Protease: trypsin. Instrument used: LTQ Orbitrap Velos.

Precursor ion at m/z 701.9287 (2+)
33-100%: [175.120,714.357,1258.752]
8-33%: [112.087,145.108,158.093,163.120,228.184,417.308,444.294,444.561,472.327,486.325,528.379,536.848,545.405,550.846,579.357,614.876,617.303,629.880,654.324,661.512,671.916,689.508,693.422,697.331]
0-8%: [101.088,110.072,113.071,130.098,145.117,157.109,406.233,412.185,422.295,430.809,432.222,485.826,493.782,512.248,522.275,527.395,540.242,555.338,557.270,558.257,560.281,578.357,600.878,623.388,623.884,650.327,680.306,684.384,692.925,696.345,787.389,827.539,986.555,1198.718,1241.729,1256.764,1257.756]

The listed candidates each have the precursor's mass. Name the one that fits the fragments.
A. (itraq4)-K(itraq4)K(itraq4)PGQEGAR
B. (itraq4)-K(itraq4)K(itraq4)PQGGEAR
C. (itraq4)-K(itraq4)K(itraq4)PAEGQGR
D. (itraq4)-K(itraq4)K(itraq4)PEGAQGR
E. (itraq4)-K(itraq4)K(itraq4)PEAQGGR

A, namely (itraq4)-K(itraq4)K(itraq4)PGQEGAR.

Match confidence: 0.99
Interpreted peaks:
- y1, 175.120
- y4, 432.222
- y5, 560.281
- y6, 617.303
- y7, 714.357
- y8, 986.555
- y8++, 493.782
- b1, 417.308
- b2, 689.508
- b4++, 422.295
- b5++, 486.325
- b6++, 550.846
- b7++, 579.357
- b8++, 614.876
- y1-H2O, 157.109
- y1-NH3, 158.093
- y7-H2O, 696.345
- y7-NH3, 697.331
- a2, 661.512
- precursor-H2O++, 692.925
- precursor-NH3++, 693.422
- internal PGQE, 412.185
- internal PGQEGA, 540.242
- internal K(itraq4)PGQ, 555.338
- imm. R-NH3, 112.087
- intact tag, 145.108